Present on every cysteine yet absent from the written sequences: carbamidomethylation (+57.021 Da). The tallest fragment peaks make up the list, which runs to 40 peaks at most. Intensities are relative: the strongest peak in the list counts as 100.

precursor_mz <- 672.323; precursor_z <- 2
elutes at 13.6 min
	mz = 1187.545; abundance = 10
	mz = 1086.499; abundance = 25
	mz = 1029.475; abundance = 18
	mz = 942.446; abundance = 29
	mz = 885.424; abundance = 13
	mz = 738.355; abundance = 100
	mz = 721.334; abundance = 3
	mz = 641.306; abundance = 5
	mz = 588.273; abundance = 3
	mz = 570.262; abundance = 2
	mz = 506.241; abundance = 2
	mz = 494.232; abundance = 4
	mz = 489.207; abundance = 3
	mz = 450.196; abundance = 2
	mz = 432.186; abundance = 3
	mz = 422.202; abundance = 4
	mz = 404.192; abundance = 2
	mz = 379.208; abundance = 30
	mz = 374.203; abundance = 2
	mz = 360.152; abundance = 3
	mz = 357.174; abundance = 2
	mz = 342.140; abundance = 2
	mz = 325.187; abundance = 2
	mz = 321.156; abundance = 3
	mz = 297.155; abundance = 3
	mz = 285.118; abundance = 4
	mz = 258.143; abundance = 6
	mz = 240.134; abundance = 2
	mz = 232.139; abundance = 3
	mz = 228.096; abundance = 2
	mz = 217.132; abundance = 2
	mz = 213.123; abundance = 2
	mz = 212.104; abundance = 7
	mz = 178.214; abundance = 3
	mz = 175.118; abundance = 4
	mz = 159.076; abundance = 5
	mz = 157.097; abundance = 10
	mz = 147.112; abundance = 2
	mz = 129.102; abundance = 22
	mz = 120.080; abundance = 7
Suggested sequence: GVTGSGFPFDFGR
Confidence in the match: 99%
Modified residues: none | Calculated monoisotopic mass: 1342.6306 Da | Matched intensity: 86% | Bond coverage: 11 of 12 | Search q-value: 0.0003 | Residues the ladder does not order: G1-V2
What each peak is: y1+ (175.118); y2+ (232.139); y3+ (379.208); y4+ (494.232); y5+ (641.306); y6+ (738.355); y7+ (885.424); y8+ (942.446); y9+ (1029.475); y10+ (1086.499); y11+ (1187.545); b2+ (157.097); b3+ (258.143); y6-NH3+ (721.334); y9-H2O++ (506.241); b3-H2O+ (240.134); b4-H2O+ (297.155); b7-H2O+ (588.273); a2+ (129.102); int(TG) (159.076); int(PFD) (360.152); imm(F) (120.080)

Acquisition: The digesting enzyme was trypsin. Data were collected on Orbitrap Fusion Lumos.